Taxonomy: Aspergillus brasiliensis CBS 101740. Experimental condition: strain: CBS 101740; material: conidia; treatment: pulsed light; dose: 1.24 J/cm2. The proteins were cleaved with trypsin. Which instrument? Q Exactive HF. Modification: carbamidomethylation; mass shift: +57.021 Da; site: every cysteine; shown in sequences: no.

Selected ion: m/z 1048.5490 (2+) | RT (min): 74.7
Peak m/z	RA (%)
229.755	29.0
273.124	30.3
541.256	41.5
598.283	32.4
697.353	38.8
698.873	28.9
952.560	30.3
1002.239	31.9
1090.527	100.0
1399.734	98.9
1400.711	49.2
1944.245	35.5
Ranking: {"DPSQLGVPLVPGVDTASASTGK": "weak, 60%", "something unlisted": "weak, 40%"}
Measured neutral mass: 2095.083 Da
Ion assignments: 541.256 -> b5; 598.283 -> b6; 697.353 -> b7; 1090.527 -> y12; 1399.734 -> y15